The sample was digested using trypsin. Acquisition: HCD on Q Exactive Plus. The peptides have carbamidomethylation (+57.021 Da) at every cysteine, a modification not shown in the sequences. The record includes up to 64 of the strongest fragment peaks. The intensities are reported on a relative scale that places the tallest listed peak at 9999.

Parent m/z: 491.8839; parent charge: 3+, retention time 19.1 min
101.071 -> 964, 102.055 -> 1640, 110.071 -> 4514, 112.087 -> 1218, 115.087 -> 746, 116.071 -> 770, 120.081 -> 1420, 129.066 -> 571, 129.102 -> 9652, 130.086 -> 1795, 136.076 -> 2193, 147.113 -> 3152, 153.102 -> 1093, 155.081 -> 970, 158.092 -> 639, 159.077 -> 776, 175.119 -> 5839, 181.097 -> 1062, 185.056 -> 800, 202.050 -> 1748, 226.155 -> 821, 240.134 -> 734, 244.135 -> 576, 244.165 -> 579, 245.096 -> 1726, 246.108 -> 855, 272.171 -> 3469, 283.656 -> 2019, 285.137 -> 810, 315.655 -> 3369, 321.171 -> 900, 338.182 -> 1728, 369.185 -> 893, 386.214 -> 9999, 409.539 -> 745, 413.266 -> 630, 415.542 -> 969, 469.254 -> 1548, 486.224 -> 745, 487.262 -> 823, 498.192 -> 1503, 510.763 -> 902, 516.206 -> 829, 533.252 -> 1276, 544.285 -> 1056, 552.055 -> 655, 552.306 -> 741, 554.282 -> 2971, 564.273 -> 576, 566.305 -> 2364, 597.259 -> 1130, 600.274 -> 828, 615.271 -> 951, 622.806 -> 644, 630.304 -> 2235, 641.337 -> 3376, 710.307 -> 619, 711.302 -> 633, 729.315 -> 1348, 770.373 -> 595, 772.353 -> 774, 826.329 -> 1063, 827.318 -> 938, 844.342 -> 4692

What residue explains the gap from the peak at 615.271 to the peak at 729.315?
Observed 114.044, residue mass 114.043, matched to asparagine (N).

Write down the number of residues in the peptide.
12 amino acid residues.

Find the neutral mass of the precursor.
With 1.00728 as the proton mass, (m/z − 1.00728) × 3 = 1472.630 Da.

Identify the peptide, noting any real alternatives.
EDRDVNDPM(ox)PNR
Estimated probability: 99%

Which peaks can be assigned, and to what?
y1	175.119
y3	386.214
y4	533.252
y5	630.304
y5++	315.655
b4	516.206
b5	615.271
b6	729.315
b7	844.342
y1-NH3	158.092
y3-NH3	369.185
y4-CH4SO	469.254
y5-CH4SO	566.305
y5-CH4SO++	283.656
b4-H2O	498.192
b5-H2O	597.259
b6-H2O	711.302
b7-H2O	826.329
b7-NH3	827.318
a1	102.055
imm R-NH3	112.087

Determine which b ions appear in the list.
b4, b5, b6 and b7.